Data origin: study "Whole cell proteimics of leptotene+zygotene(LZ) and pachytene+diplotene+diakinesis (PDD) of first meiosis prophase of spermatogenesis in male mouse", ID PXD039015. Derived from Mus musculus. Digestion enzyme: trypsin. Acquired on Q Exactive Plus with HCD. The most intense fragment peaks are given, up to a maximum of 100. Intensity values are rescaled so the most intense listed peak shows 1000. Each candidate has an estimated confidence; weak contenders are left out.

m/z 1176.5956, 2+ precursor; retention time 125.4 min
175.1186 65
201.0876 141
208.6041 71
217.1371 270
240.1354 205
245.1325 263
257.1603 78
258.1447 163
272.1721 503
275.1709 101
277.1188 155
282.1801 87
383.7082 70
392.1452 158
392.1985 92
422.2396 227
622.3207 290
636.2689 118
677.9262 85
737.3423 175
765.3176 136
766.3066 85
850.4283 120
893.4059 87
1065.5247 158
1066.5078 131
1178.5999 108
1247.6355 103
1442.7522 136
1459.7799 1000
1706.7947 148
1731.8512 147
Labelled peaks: 201.0876 -> internal AE; 217.1371 -> a2; 245.1325 -> b2; 257.1603 -> y2-H2O; 258.1447 -> y2-NH3; 275.1709 -> y2; 277.1188 -> internal FE; 282.1801 -> internal PAL; 392.1452 -> internal FED; 392.1985 -> b3; 422.2396 -> y3; 622.3207 -> y5; 636.2689 -> b5; 737.3423 -> y6; 765.3176 -> b6; 850.4283 -> y7; 893.4059 -> b7; 1065.5247 -> y9; 1178.5999 -> y10; 1442.7522 -> y13-NH3; 1459.7799 -> y13
Match: MIFEDEKPALLSQIDAEFQK
Confidence: high, 99%
Modifications: none; Elemental formula: C106H166N24O34S; Theoretical neutral mass: 2351.1719 Da; Error: +2.0 ppm; Explained intensity: 72%; Cleavages seen: 12 of 19; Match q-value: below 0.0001; Source protein: Cytoskeleton-associated protein 5 (Ckap5, A2AGT5); Position in protein: 792-811; Taxon: Mus musculus; Observed mass: 2351.177 Da